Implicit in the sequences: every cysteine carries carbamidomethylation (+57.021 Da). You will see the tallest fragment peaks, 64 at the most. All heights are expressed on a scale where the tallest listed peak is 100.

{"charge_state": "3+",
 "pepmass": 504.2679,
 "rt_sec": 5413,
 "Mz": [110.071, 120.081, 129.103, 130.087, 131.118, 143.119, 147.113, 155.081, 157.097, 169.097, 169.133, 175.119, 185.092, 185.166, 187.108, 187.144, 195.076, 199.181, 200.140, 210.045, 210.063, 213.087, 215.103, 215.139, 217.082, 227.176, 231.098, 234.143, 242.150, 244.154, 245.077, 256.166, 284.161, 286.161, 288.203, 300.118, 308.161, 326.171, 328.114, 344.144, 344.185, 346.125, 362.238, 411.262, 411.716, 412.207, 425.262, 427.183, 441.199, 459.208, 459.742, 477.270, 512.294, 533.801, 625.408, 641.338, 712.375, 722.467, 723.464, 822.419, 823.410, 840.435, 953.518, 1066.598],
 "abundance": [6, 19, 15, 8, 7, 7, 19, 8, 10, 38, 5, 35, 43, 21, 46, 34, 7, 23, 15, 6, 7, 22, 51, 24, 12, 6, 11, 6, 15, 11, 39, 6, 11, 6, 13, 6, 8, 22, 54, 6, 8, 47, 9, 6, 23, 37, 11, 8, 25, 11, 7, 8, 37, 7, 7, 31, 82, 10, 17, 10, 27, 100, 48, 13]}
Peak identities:
| m/z | ion |
|---|---|
| 110.07 | immonium H |
| 175.12 | y_1 |
| 187.11 | a_2 |
| 187.14 | internal-TL-CO |
| 199.18 | internal-LI-CO |
| 213.09 | internal-ET-H2O |
| 215.10 | b_2 |
| 215.14 | internal-TL |
| 217.08 | internal-ES |
| 227.18 | internal-LI |
| 231.10 | internal-ET |
| 242.15 | internal-IQ |
| 245.08 | internal-DE |
| 288.20 | y_2 |
| 326.17 | internal-ETL-H2O |
| 328.11 | internal-DET-H2O |
| 344.14 | b_3 |
| 344.19 | internal-ETL |
| 346.13 | internal-DET |
| 411.72 | y_7-H2O++ |
| 412.21 | y_7-NH3++ |
| 425.26 | y_3 |
| 427.18 | b_4-H2O |
| 459.21 | internal-DETL |
| 477.27 | y_8++ |
| 512.29 | y_4 |
| 533.80 | y_9++ |
| 641.34 | y_5 |
| 712.38 | y_6 |
| 822.42 | y_7-H2O |
| 823.41 | y_7-NH3 |
| 840.44 | y_7 |
| 953.52 | y_8 |
| 1066.60 | y_9 |
Proposed peptides:
  VDETLIQAESHLR (prob. 99%)
Mods: none
Elemental formula: C64H107N19O23
Precursor mass error: +2.1 ppm
Matched intensity: 71%
Bond coverage: 11 of 12
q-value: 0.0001
Organism: Caenorhabditis elegans
Neutral mass: 1509.782 Da
Order not shown by the fragments: V1-D2

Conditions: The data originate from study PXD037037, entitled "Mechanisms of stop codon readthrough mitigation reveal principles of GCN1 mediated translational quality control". The study covers Caenorhabditis elegans and Homo sapiens. Protease for the digest: trypsin. The instrument in this experiment was Q Exactive HF; ions were fragmented by HCD.